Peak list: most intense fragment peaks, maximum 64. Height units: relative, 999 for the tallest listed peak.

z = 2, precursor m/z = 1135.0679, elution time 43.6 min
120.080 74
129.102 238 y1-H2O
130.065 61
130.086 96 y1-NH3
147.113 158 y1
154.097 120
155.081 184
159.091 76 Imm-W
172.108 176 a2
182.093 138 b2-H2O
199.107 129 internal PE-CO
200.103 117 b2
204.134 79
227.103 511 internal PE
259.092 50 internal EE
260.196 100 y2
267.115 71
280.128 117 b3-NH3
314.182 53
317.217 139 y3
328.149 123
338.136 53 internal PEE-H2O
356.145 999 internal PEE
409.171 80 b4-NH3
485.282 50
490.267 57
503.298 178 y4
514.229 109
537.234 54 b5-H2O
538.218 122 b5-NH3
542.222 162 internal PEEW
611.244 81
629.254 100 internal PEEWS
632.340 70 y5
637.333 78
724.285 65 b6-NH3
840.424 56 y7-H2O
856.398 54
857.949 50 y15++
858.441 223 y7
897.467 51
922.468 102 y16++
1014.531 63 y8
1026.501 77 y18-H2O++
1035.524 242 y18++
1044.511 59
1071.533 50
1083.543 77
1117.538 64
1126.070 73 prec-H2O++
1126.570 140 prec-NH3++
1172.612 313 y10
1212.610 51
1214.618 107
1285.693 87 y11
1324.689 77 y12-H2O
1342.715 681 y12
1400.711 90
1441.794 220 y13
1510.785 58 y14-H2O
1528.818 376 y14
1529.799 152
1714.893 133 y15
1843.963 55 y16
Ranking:
- QAPEEWSVGLGTRPEEWGLK (near certain, 99%)
Mods: none; Mass error: +1.7 ppm; Share of listed intensity explained: 79%; Bonds covered: 15 of 19; Precursor neutral mass: 2268.121 Da

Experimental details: Sample details: run type: standard. Method used for fragmentation: HCD. Origin: chemical peptide synthesis.